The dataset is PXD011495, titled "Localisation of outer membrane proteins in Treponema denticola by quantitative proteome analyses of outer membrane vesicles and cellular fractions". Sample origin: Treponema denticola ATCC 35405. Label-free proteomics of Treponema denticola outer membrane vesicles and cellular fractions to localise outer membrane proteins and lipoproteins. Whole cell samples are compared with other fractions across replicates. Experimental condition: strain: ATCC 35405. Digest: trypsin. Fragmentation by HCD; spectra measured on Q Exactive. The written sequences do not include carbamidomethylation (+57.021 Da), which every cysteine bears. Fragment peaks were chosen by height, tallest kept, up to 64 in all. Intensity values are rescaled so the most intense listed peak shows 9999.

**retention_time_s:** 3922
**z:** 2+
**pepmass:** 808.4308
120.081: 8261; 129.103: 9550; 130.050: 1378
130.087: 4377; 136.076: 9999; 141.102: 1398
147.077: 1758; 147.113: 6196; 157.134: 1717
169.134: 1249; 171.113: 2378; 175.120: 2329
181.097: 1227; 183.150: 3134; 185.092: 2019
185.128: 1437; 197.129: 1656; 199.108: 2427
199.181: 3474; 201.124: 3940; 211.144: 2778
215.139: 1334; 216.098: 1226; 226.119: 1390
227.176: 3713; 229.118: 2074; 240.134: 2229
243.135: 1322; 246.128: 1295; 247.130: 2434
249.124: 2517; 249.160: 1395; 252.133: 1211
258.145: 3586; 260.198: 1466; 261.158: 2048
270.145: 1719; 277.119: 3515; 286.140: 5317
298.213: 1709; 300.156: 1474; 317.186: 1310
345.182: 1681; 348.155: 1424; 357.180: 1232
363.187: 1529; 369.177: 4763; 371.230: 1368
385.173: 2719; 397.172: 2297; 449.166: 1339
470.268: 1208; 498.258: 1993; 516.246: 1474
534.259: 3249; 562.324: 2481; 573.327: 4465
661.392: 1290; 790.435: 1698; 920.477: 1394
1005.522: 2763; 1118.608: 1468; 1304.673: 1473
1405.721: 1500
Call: LPTGELSQEVSNTIK
Match confidence: 99%
Monoisotopic mass: 1614.8465 Da
Share of listed intensity explained: 29%
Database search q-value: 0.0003
Protein's organism: Treponema denticola
Neutral mass: 1614.847 Da
Order taken from the database: L1-P2, G4-E5, S7-Q8, S11-T13
Ions assigned: y1 147.113, y2 260.198, y5 562.324, y6 661.392, y7 790.435, y9 1005.522, y10 1118.608, y12 1304.673, y13 1405.721, b2 211.144, b5 498.258, y1-18 129.103, y1-17 130.087, a2 183.150, GEL internal 300.156, QEV internal 357.180, PTGE internal 385.173